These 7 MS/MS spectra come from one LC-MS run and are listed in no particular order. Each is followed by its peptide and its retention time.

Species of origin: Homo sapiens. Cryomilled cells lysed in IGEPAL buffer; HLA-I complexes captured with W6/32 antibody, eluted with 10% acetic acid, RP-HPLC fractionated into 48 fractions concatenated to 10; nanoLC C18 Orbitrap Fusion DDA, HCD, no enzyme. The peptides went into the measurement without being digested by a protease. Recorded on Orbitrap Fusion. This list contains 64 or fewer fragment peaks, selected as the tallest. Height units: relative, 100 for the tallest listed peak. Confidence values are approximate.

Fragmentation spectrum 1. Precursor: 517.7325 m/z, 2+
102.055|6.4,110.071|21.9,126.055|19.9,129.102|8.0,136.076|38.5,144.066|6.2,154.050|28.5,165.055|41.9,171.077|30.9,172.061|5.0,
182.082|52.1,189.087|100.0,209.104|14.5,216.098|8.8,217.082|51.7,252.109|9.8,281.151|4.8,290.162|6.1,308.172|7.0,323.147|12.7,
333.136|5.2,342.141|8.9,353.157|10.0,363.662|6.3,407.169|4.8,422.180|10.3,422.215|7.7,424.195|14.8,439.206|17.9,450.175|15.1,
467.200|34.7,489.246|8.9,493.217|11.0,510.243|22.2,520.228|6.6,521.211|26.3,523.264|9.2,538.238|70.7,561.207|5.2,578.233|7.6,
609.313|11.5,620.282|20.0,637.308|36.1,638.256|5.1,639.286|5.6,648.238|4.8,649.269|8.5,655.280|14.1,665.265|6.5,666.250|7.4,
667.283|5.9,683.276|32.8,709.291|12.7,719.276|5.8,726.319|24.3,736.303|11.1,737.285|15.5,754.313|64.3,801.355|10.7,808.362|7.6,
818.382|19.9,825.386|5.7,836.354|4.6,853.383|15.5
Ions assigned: 182.082 = y1; 281.151 = y2; 489.246 = y4; 818.382 = y7; 217.082 = b2; 683.276 = b6; 342.141 = b6(2+); 754.313 = b7; 853.383 = b8; 801.355 = y7-NH3; 665.265 = b6-H2O; 666.250 = b6-NH3; 333.136 = b6-H2O(2+); 736.303 = b7-H2O; 737.285 = b7-NH3; 836.354 = b8-NH3; 189.087 = a2; 655.280 = a6; 726.319 = a7; 825.386 = a8; 209.104 = internal HA; 216.098 = internal NT; 252.109 = internal NH; 308.172 = internal HAV; 323.147 = internal NHA; 353.157 = internal TNH; 422.215 = internal NHAV; 424.195 = internal TNHA; 467.200 = internal NTNH; 102.055 = immonium E; 110.071 = immonium H; 136.076 = immonium Y
First choice: SENTNHAVY, confident, 99%
Eluted at 22.7 min

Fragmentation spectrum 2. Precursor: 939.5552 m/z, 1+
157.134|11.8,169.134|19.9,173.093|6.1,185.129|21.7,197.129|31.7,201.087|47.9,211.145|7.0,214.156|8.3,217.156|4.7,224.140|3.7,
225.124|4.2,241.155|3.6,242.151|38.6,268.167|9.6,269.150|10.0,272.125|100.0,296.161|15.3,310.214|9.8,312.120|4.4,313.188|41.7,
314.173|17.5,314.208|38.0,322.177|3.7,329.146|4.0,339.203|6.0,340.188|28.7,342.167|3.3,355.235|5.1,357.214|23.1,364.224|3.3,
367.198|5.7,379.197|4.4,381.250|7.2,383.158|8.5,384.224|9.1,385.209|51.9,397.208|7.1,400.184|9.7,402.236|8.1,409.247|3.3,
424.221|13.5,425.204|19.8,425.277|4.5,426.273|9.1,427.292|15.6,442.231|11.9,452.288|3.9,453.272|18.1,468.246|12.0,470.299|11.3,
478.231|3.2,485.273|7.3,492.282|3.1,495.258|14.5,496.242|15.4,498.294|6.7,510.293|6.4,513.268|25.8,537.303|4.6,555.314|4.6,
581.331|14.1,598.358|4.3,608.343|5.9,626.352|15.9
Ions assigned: 217.156 = y2; 314.208 = y3; 427.292 = y4; 201.087 = b2; 272.125 = b3; 385.209 = b4; 513.268 = b5; 626.352 = b6; 367.198 = b4-H2O; 495.258 = b5-H2O; 496.242 = b5-NH3; 608.343 = b6-H2O; 173.093 = a2; 357.214 = a4; 485.273 = a5; 598.358 = a6; 296.161 = internal EAL-H2O; 310.214 = internal LPV; 313.188 = internal ALQ; 314.173 = internal EAL; 339.203 = internal QLP; 355.235 = internal LQL; 426.273 = internal ALQL; 442.231 = internal EALQ; 452.288 = internal LQLP
First choice: AEALQLPVV, confident, 99%
Eluted at 82.9 min

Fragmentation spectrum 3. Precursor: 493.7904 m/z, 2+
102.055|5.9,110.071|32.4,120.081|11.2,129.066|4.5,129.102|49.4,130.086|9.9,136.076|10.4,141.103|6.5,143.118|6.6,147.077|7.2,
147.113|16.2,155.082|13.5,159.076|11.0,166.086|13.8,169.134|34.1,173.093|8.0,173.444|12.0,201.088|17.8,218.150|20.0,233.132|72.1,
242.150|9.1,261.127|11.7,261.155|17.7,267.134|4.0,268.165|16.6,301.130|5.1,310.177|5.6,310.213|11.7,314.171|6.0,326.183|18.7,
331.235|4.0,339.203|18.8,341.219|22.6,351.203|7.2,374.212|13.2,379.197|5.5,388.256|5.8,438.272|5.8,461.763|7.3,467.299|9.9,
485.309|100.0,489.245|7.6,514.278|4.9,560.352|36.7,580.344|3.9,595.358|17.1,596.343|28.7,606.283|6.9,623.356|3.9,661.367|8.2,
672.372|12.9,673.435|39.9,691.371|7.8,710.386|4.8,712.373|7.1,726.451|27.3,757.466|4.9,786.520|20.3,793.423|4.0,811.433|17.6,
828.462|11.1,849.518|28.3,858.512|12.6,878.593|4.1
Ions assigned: 147.113 = y1; 218.150 = y2; 331.235 = y3; 388.256 = y4; 485.309 = y5; 726.451 = y7; 261.127 = b2; 374.212 = b3; 129.102 = y1-H2O; 130.086 = y1-NH3; 596.343 = y6-NH3; 310.213 = b3-CH4SO; 438.272 = b4-CH4SO; 233.132 = a2; 242.150 = internal GIA; 268.165 = internal PGI; 339.203 = internal IQP
First choice: M[Oxidation]IIQPGIAK, confident, 99%
Eluted at 34.5 min

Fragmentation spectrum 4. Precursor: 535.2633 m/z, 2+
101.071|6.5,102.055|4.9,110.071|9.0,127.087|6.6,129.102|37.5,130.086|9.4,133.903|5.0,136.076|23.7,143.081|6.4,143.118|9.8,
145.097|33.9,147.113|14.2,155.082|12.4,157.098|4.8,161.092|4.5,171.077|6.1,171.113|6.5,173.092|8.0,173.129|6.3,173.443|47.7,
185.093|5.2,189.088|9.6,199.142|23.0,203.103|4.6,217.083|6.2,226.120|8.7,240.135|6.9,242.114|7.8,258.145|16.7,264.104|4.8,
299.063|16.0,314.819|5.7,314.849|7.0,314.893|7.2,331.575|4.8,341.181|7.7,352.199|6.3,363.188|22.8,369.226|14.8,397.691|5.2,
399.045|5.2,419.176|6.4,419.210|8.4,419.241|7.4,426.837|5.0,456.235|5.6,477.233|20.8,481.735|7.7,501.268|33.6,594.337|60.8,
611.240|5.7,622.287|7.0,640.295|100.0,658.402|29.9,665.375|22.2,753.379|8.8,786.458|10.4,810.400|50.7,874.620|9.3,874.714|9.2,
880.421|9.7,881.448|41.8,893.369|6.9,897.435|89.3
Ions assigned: 147.113 = y1; 363.188 = y3; 477.233 = y4; 640.295 = y5; 753.379 = y6; 810.400 = y7; 897.435 = y8; 173.092 = b2; 129.102 = y1-H2O; 130.086 = y1-NH3; 258.145 = y2-H2O; 622.287 = y5-H2O; 155.082 = b2-H2O; 242.114 = b3-H2O; 145.097 = a2; 143.118 = internal GI-CO; 171.113 = internal GI; 217.083 = internal SE; 102.055 = immonium E; 136.076 = immonium Y
First choice: ATSGIYNSEK, confident, 99%
Looks chimeric with: STSEAPQPPR, 2+, precursor 535.27. Ions: 189.088 = b2; 369.226 = y3; 594.337 = y5; 665.375 = y6; 881.448 = y8
Eluted at 22.5 min

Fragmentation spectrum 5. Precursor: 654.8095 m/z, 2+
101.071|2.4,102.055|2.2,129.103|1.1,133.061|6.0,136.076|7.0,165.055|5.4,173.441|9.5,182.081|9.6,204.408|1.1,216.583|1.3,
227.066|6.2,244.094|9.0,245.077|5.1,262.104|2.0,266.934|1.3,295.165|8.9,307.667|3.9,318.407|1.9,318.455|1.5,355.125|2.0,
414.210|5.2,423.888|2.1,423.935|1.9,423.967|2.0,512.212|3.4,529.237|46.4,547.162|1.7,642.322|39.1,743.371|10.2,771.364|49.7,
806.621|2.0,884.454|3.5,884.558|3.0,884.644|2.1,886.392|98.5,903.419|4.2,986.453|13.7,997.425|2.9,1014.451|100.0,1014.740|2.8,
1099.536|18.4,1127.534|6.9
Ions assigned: 182.081 = y1; 295.165 = y2; 414.210 = b3; 529.237 = b4; 642.322 = b5; 771.364 = b6; 886.392 = b7; 1014.451 = b8; 1127.534 = b9; 512.212 = b4-NH3; 997.425 = b8-NH3; 743.371 = a6; 986.453 = a8; 1099.536 = a9; 227.066 = internal ED-H2O; 244.094 = internal QD; 245.077 = internal ED; 101.071 = immonium Q; 102.055 = immonium E; 136.076 = immonium Y
First choice: REQDIEDQLY, confident, 99%
Eluted at 50.7 min

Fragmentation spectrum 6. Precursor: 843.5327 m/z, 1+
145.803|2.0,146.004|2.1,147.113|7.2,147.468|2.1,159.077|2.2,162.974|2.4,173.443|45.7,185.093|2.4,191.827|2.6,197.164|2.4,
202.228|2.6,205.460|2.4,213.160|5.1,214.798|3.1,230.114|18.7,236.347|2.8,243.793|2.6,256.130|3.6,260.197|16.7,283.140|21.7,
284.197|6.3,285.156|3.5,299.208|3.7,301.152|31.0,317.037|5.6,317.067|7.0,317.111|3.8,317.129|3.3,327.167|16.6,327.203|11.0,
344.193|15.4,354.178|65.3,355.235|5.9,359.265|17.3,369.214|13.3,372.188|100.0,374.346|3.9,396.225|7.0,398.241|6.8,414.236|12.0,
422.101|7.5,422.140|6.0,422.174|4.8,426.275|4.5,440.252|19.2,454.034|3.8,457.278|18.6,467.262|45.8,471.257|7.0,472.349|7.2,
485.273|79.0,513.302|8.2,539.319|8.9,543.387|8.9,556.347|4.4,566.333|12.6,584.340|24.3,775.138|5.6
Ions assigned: 147.113 = y1; 260.197 = y2; 359.265 = y3; 472.349 = y4; 543.387 = y5; 159.077 = b2; 230.114 = b3; 301.152 = b4; 372.188 = b5; 485.273 = b6; 584.340 = b7; 283.140 = b4-H2O; 354.178 = b5-H2O; 467.262 = b6-H2O; 566.333 = b7-H2O; 344.193 = a5; 457.278 = a6; 556.347 = a7; 213.160 = internal LV; 284.197 = internal ALV; 285.156 = internal AAAA; 327.203 = internal AAAL; 355.235 = internal AALV
First choice: SAAAALVLK, confident, 99%
Eluted at 40.2 min

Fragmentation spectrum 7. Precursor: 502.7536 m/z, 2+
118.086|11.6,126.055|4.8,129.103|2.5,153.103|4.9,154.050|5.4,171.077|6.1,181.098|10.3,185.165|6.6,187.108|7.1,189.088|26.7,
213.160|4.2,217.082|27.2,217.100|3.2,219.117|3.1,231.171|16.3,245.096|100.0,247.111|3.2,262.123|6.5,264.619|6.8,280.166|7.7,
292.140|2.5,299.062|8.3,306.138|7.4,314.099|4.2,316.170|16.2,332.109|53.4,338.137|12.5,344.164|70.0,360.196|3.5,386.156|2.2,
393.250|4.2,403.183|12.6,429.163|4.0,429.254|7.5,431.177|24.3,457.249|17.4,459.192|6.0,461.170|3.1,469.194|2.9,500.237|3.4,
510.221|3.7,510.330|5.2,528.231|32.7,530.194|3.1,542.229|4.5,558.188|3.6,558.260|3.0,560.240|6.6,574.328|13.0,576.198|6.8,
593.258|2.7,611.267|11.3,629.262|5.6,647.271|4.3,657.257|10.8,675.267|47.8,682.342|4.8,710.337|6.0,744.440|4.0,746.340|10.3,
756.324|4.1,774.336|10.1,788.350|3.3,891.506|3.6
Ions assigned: 118.086 = y1; 231.171 = y2; 574.328 = y5; 217.082 = b2; 332.109 = b3; 431.177 = b4; 528.231 = b5; 675.267 = b6; 774.336 = b7; 213.160 = y2-H2O; 510.330 = y5-CH4SO; 314.099 = b3-H2O; 510.221 = b5-H2O; 611.267 = b6-CH4SO; 657.257 = b6-H2O; 710.337 = b7-CH4SO; 756.324 = b7-H2O; 189.088 = a2; 403.183 = a4; 500.237 = a5; 647.271 = a6; 746.340 = a7; 344.164 = internal VPM[Oxidation]; 360.196 = internal M[Oxidation]VL; 457.249 = internal PM[Oxidation]VL; 459.192 = internal DVPM[Oxidation]
First choice: SEDVPM[Oxidation]VLV, confident, 99%
Eluted at 71.9 min